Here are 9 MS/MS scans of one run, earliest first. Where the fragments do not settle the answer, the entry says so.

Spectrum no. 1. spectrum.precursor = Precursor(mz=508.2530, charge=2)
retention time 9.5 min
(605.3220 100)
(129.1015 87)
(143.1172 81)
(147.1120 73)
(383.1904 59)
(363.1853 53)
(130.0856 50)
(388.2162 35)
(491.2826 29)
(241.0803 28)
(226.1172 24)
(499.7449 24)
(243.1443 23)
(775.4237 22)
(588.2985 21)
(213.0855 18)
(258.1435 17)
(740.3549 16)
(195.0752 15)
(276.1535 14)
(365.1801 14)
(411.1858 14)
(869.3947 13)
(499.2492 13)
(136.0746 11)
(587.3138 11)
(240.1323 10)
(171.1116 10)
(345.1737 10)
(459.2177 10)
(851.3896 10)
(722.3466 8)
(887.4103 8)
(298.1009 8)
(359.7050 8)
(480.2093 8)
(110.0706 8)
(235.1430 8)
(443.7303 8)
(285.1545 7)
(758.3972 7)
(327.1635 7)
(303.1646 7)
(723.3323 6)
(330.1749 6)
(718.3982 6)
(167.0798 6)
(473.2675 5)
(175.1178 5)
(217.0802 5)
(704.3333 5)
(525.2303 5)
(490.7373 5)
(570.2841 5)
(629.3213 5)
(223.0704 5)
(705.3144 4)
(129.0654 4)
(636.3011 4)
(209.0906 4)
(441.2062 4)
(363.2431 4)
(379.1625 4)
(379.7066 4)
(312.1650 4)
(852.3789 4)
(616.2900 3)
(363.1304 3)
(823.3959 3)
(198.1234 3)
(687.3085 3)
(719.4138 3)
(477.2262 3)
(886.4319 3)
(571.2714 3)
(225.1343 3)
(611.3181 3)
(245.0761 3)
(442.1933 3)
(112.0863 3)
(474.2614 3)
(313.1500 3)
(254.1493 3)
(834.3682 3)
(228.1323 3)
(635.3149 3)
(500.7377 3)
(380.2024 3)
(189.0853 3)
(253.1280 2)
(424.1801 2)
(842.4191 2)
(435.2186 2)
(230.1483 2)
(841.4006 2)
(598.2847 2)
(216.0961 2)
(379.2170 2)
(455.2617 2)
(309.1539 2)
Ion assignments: y1 147.1120, y2 276.1535, y3 363.1853, y4 491.2826, y5 605.3220, y5(2+) 303.1646, y6 718.3982, y6(2+) 359.7050, y7 775.4237, y7(2+) 388.2162, y8(2+) 443.7303, b2 241.0803, b3 298.1009, b4 411.1858, b5 525.2303, b6(2+) 327.1635, b7 740.3549, b8 869.3947, y1-H2O 129.1015, y1-NH3 130.0856, y2-H2O 258.1435, y3-H2O 345.1737, y4-H2O 473.2675, y5-H2O 587.3138, y5-NH3 588.2985, y7-NH3 758.3972, y7-H2O(2+) 379.2170, y7-NH3(2+) 379.7066, y8-NH3(2+) 435.2186, b2-H2O 223.0704, b6-H2O 635.3149, b6-NH3 636.3011, b7-H2O 722.3466, b7-NH3 723.3323, b8-H2O 851.3896, b8-NH3 852.3789, a2 213.0855, a4 383.1904, a8 841.4006, precursor-H2O(2+) 499.2492, precursor-NH3(2+) 499.7449, GI-CO internal 143.1172, GI internal 171.1116, SE-CO internal 189.0853, SE internal 217.0802, IN internal 228.1323, NK internal 243.1443, GIN internal 285.1545, NKS-H2O internal 312.1650, NKS internal 330.1749, NKSE internal 459.2177
Top candidate: EE[Dehydrated]GINKSEK
Probability: 0.80
Could also be: E[Dehydrated]EGINKSEK [0.10]
These differ only in where the modification sits.
Source protein: Poly [ADP-ribose] polymerase 1 (PARP1, P09874)

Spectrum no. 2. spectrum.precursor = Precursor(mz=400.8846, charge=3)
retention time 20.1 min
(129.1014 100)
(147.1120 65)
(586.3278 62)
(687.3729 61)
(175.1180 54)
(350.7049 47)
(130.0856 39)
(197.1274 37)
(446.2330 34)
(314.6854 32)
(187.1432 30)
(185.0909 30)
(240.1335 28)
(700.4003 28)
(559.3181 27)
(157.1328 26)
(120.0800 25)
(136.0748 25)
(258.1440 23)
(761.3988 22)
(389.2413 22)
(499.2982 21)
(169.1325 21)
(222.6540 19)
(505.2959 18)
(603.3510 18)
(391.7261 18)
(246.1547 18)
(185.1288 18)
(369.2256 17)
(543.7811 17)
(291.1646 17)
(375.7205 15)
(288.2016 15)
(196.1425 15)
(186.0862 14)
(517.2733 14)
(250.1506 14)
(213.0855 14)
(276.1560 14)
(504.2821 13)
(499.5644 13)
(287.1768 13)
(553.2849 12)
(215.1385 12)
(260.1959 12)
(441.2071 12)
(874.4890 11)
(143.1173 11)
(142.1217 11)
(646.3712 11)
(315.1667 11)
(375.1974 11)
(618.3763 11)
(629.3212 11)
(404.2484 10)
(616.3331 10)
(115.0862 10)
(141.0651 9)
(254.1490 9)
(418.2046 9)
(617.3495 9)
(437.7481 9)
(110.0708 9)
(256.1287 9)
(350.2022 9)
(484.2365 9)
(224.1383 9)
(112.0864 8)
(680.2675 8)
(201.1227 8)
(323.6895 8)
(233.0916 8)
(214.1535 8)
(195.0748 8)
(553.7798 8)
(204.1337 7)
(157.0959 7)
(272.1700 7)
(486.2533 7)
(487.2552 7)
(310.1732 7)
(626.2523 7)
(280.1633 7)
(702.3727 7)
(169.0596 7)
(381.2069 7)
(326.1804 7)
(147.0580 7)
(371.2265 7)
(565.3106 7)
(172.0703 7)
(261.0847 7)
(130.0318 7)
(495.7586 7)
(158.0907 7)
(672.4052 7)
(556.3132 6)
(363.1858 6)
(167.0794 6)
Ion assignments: y1 147.1120, y2 276.1560, y3 389.2413, y5 646.3712, y5(2+) 323.6895, y6 761.3988, y6(2+) 381.2069, y7 874.4890, y7(2+) 437.7481, y10(2+) 565.3106, y1-H2O 129.1014, y1-NH3 130.0856, y2-H2O 258.1440, y3-H2O 371.2265, y5-H2O(2+) 314.6854, y10-H2O(2+) 556.3132, a2 115.0862
Top candidate: AAT[Dehydrated]TLDEKIEK
Probability: 0.45
Could also be: AATT[Dehydrated]LDEKIEK [0.45]
These differ only in where the modification sits.
Source protein: Probable ATP-dependent RNA helicase DDX27 (DDX27, Q96GQ7)

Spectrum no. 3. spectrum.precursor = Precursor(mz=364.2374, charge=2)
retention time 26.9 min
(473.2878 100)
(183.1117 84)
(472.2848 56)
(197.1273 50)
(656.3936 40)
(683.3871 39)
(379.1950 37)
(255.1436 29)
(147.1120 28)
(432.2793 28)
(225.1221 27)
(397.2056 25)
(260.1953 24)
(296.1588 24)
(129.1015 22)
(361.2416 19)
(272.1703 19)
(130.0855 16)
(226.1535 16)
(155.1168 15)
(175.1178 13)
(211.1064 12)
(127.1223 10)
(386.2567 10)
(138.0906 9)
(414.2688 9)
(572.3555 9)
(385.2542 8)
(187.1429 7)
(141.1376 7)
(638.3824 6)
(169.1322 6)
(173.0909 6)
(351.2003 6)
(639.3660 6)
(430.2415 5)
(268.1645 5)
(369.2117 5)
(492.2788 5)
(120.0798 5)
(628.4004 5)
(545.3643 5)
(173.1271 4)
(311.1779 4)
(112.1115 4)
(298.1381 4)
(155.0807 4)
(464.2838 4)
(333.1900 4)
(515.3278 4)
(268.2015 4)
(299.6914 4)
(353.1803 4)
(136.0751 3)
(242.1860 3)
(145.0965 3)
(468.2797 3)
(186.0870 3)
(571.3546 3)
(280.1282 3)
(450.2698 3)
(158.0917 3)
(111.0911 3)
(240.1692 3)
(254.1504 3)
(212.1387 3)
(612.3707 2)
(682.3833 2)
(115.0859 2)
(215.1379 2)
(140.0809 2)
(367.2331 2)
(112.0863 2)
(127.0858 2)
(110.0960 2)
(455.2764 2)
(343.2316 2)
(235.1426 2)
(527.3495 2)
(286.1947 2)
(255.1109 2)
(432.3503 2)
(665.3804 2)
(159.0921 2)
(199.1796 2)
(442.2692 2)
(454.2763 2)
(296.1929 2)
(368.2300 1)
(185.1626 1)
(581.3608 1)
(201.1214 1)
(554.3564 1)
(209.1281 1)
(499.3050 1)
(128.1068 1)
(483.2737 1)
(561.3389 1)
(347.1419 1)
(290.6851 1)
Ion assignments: y1 147.1120, y2 260.1953, y3 361.2416, y4 432.2793, y5 545.3643, y6 628.4004, b2 183.1117, b3 296.1929, b4 367.2331, b5 468.2797, b6 581.3608, y1-H2O 129.1015, y1-NH3 130.0855, y2-H2O 242.1860, y3-H2O 343.2316, y4-H2O 414.2688, y5-H2O 527.3495, b5-H2O 450.2698, a2 155.1168, a3 268.2015, T[Dehydrated]LA internal 268.1645, T[Dehydrated]LAT internal 369.2117
Top candidate: VT[Dehydrated]LATLK
Probability: 0.90
Source protein: Nucleophosmin (NPM1, P06748)

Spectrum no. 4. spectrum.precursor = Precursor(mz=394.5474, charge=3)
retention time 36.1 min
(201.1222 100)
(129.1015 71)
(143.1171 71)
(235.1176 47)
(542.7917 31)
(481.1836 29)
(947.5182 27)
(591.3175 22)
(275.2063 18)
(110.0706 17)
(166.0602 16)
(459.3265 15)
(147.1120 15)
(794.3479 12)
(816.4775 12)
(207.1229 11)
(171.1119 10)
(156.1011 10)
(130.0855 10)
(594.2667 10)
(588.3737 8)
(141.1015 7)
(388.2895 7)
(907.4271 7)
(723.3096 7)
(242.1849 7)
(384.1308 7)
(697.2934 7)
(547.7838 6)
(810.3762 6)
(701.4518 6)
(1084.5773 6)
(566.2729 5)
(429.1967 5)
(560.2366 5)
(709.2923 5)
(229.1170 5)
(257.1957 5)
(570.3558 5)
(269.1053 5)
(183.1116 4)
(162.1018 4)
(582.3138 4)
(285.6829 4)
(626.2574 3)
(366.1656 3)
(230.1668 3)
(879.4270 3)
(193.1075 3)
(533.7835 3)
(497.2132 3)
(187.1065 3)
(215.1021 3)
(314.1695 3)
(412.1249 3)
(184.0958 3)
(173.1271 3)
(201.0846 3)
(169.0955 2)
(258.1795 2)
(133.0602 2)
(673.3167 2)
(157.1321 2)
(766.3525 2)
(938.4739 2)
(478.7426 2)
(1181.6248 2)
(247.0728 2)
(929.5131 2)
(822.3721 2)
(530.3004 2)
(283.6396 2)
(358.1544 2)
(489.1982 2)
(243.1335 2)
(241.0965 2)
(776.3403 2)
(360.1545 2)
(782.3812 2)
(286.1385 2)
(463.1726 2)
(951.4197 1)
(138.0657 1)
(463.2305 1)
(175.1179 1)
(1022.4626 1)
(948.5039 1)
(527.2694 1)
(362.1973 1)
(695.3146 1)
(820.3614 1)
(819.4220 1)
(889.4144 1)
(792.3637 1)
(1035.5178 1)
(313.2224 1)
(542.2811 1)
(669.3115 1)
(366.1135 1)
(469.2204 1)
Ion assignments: y1 147.1120, y2 275.2063, y3 388.2895, y4 459.3265, y4(2+) 230.1668, y5 588.3737, y6 701.4518, y7 816.4775, y8 947.5182, y9 1084.5773, y9(2+) 542.7917, y9(3+) 362.1973, b2 235.1176, b4 481.1836, b4(2+) 241.0965, b5 594.2667, b6 723.3096, b7 794.3479, b8 907.4271, b9 1035.5178, y1-H2O 129.1015, y1-NH3 130.0855, y2-H2O 257.1957, y2-NH3 258.1795, y5-H2O 570.3558, y5-H2O(2+) 285.6829, y8-H2O 929.5131, y9-H2O(2+) 533.7835, b4-H2O 463.1726, b7-H2O 776.3403, b8-H2O 889.4144, a2 207.1229, a5 566.2729, a6 695.3146, a7 766.3525, precursor(2+) 591.3175, precursor 1181.6248, EA internal 201.0846, DI-CO internal 201.1222, DI internal 229.1170, LK internal 242.1849, IE internal 243.1335, MD internal 247.0728, HM internal 269.1053, ALK internal 313.2224, IEA internal 314.1695, MDI internal 360.1545, HMD internal 384.1308, DIEA internal 429.1967, MDIE internal 489.1982, HMDI internal 497.2132, imm(H) 110.0706
Top candidate: PHMDIEALKK
Probability: 0.99
Source protein: Large ribosomal subunit protein uL1 (RPL10A, P62906)

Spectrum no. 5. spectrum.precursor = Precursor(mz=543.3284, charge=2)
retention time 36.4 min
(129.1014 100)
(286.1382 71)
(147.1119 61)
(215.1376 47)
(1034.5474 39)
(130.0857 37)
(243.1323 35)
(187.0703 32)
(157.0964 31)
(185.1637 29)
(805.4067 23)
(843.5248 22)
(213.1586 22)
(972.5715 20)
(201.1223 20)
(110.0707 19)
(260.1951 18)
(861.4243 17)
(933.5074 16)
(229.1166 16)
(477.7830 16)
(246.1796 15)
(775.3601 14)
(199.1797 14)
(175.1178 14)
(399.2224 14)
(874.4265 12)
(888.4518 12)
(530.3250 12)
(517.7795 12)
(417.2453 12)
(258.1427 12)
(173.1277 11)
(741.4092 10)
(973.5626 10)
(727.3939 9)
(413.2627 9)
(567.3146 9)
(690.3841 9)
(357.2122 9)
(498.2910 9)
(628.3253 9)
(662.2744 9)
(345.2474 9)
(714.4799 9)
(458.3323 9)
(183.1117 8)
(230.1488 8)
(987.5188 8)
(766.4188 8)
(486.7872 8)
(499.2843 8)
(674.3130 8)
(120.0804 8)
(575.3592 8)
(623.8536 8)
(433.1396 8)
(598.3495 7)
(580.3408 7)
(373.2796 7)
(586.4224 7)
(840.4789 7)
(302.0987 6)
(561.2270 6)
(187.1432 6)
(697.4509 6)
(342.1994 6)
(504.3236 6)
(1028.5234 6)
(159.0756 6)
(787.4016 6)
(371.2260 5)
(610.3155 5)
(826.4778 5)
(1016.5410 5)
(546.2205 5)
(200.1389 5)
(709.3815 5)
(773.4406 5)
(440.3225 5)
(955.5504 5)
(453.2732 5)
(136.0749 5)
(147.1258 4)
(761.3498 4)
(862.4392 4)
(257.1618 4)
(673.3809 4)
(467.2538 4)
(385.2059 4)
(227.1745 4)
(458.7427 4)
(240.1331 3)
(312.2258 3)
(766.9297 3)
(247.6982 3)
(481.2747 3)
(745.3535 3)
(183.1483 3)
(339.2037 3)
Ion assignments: y1 147.1119, y2 246.1796, y3 345.2474, y4 458.3323, y5 586.4224, y6 714.4799, y7 843.5248, y8 972.5715, y8(2+) 486.7872, b2 243.1323, b5 628.3253, b6 741.4092, b7 840.4789, y1-H2O 129.1014, y1-NH3 130.0857, y4-H2O 440.3225, y6-NH3 697.4509, y7-H2O(2+) 413.2627, y8-H2O(2+) 477.7830, b5-H2O 610.3155, a2 215.1376, IVV internal 312.2258, EQKI internal 499.2843
Top candidate: IEEQKIVVK
Probability: 0.99
Source protein: Large ribosomal subunit protein eL34 (RPL34, P49207)

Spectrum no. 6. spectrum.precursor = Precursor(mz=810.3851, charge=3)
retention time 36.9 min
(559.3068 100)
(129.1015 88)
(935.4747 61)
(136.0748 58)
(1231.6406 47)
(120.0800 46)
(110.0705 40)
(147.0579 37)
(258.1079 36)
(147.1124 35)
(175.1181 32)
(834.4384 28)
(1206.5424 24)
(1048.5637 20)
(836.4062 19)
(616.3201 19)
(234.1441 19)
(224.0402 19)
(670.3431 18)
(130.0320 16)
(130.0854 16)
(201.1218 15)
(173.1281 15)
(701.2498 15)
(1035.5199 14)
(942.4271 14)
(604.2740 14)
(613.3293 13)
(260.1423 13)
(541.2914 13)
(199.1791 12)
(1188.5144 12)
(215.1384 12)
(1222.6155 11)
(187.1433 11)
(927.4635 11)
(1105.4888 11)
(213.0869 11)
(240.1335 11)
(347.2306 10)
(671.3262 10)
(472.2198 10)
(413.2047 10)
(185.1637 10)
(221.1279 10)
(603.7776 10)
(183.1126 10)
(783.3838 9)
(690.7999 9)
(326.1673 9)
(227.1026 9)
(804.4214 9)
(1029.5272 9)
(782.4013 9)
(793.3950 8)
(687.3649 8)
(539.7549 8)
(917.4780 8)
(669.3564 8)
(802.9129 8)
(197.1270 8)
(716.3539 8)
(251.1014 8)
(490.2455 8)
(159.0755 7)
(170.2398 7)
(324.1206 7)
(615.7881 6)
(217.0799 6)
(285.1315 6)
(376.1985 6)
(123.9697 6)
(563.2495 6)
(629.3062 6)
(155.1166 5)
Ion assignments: y1 147.1124, y2 234.1441, y3 347.2306, y5 559.3068, y6 687.3649, y7 834.4384, y8 935.4747, y9 1048.5637, y10 1222.6155, b8 942.4271, b9 1105.4888, b10 1206.5424, b10(2+) 603.7776, b11(2+) 690.7999, y1-H2O 129.1015, y1-NH3 130.0854, y5-H2O 541.2914, y6-H2O 669.3564, y6-NH3 670.3431, y8-H2O 917.4780, b10-H2O 1188.5144, LS-CO internal 173.1281, LS-H2O internal 183.1126, IT-CO internal 187.1433, IT-H2O internal 197.1270, LS internal 201.1218, PD internal 213.0869, IT internal 215.1384, HF internal 285.1315, PDL internal 326.1673, PDLS internal 413.2047, imm(H) 110.0705, imm(F) 120.0800, imm(Y) 136.0748, b10(2+) isotope 604.2740
Top candidate: IKHFDGEDYTC[+71.0371]ITFQPDLSK with an M+1 precursor
Probability: 0.90
Source protein: DNA topoisomerase 2-beta (TOP2B, Q02880)

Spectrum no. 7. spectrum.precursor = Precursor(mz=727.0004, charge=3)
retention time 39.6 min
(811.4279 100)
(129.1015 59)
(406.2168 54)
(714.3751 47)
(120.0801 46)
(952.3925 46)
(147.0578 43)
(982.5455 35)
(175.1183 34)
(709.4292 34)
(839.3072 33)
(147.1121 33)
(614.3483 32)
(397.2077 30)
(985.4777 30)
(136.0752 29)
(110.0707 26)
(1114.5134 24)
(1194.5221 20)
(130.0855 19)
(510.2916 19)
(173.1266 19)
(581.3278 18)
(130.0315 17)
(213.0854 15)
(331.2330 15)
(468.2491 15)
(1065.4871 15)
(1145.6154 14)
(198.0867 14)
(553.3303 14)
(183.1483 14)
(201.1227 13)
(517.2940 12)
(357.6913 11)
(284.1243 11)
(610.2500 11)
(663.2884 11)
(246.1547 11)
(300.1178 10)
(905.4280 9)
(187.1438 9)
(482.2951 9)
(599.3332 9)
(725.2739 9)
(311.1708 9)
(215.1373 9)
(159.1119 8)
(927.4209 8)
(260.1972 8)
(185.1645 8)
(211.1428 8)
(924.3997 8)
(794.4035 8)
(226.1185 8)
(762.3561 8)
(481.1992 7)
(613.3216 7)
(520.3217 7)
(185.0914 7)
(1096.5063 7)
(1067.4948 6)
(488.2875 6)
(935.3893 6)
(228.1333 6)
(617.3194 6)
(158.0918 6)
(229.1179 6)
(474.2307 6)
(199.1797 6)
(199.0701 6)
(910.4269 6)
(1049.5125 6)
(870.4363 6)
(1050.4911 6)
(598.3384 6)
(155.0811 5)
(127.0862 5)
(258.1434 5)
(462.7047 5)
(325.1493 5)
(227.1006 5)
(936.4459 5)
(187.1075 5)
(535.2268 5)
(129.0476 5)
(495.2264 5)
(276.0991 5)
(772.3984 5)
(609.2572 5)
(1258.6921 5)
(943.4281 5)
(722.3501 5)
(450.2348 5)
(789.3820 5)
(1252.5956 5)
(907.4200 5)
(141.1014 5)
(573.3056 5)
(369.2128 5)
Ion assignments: y1 175.1183, y2 246.1547, y4 488.2875, y5 617.3194, y6 714.3751, y6(2+) 357.6913, y7 811.4279, y7(2+) 406.2168, y8 985.4777, y9 1114.5134, b4 481.1992, b5 610.2500, b6 725.2739, b7 839.3072, b8 952.3925, b9 1065.4871, b10 1194.5221, y1-NH3 158.0918, y7-NH3 794.4035, y7-H2O(2+) 397.2077, y9-H2O 1096.5063, b8-NH3 935.3893, a8 924.3997, imm(H) 110.0707
Top candidate: N[+0.9840]DIHEDNLLEC[+71.0371]PPEELAR
Probability: 0.80
Could also be: NDIHEDN[+0.9840]LLEC[+71.0371]PPEELAR [0.05]
These differ only in where the modification sits.
Source protein: Helicase-like transcription factor (HLTF, Q14527)

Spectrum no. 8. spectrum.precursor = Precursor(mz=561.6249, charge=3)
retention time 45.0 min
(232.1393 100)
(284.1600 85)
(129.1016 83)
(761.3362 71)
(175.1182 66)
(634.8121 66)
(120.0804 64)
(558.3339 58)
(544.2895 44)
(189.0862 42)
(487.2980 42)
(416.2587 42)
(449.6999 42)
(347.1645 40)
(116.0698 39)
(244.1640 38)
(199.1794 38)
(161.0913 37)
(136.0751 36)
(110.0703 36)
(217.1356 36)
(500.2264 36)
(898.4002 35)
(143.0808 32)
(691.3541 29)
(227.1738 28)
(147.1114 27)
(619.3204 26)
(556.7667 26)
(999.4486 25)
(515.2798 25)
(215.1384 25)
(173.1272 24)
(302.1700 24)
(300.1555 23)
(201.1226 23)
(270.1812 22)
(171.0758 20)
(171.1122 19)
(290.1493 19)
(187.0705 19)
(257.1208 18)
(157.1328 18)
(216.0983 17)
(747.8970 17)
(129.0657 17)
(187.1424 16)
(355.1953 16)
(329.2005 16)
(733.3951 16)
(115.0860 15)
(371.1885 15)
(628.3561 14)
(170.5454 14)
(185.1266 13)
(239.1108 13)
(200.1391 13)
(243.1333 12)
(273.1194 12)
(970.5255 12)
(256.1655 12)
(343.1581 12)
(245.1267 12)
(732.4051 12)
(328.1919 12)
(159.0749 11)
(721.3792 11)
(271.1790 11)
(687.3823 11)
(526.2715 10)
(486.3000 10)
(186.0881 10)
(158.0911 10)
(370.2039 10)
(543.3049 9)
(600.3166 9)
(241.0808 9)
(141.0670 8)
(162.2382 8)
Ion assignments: y1 175.1182, y2 232.1393, y3 347.1645, y7 761.3362, y8 898.4002, y8(2+) 449.6999, y9 999.4486, y9(2+) 500.2264, y10(2+) 556.7667, y12(2+) 634.8121, y13(2+) 691.3541, y14(2+) 747.8970, b2 189.0862, b3 302.1700, y1-NH3 158.0911, b2-H2O 171.0758, b3-H2O 284.1600, a2 161.0913, LGV internal 270.1812, GEL internal 300.1555, imm(H) 110.0703
Top candidate: STLLGVLTHGELDN[Deamidated]GR
Probability: 0.99
Source protein: GTP-binding protein 1 (GTPBP1, O00178)

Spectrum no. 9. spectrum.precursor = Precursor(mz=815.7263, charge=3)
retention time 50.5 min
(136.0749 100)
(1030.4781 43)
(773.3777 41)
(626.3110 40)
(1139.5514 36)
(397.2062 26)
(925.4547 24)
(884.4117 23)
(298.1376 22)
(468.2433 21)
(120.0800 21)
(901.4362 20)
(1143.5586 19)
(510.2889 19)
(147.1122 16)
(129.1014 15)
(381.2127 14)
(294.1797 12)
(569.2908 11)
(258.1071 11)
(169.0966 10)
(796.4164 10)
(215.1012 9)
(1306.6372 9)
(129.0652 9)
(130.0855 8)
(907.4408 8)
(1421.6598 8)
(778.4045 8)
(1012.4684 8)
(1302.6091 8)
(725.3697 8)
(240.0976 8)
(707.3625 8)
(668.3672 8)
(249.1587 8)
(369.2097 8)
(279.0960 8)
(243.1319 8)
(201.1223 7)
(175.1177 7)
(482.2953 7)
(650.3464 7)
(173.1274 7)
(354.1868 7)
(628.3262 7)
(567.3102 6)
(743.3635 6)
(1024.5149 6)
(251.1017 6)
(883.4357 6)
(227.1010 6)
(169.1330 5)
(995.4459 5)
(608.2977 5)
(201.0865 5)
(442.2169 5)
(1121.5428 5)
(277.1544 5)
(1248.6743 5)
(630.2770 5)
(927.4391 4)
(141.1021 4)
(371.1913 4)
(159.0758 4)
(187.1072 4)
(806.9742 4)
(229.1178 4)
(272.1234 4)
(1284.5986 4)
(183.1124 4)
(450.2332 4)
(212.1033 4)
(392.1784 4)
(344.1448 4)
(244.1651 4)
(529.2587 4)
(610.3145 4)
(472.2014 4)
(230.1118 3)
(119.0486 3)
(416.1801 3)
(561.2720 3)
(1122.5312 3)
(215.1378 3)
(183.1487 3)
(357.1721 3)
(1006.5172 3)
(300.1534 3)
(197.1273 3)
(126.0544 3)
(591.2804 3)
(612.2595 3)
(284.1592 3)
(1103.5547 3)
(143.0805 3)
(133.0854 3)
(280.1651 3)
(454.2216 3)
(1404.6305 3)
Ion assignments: y1 147.1122, y2 294.1797, y3 381.2127, y4 468.2433, y5 569.2908, y6 626.3110, y7 773.3777, y8 901.4362, y9 1030.4781, y10 1143.5586, y12 1421.6598, b2 169.0966, b3 298.1376, b4 397.2062, b5 510.2889, b6 567.3102, b9 796.4164, b10 925.4547, b12 1139.5514, b13 1302.6091, y1-H2O 129.1014, y1-NH3 130.0855, y2-NH3 277.1544, y4-H2O 450.2332, y6-H2O 608.2977, y8-NH3 884.4117, y8-H2O(2+) 442.2169, y9-H2O 1012.4684, y12-NH3 1404.6305, b7-H2O 650.3464, b8-H2O 707.3625, b9-H2O 778.4045, b10-H2O 907.4408, b11-H2O 1006.5172, b12-H2O 1121.5428, b13-H2O 1284.5986, a2 141.1021, a4 369.2097, a5 482.2953, GA internal 129.0652, GT internal 159.0758, VD-CO internal 187.1072, AE internal 201.0865, EV-CO internal 201.1223, TGA-H2O internal 212.1033, VD internal 215.1012, LE-CO internal 215.1378, EV internal 229.1178, TGA internal 230.1118, EQ-H2O internal 240.0976, LE internal 243.1319, DY-CO internal 251.1017, EQ internal 258.1071, DY internal 279.0960, AEV internal 300.1534, EVD internal 344.1448, GAEV internal 357.1721, LEQ internal 371.1913, DYL internal 392.1784, imm(F) 120.0800, imm(Y) 136.0749
Top candidate: PAEVLGTGAEVDYLEQFGTSSFK
Probability: 0.99
Source protein: Transforming acidic coiled-coil-containing protein 3 (TACC3, Q9Y6A5)

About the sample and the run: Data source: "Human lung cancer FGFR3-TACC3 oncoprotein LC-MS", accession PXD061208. This one is from Homo sapiens. The sample: strain: A549; material: cell lysate immunoprecipitate; extract: anti-FLAG immunoprecipitation. Digestion of the proteins employed trypsin. Spectra from Orbitrap Exploris 480, fragmentation method HCD.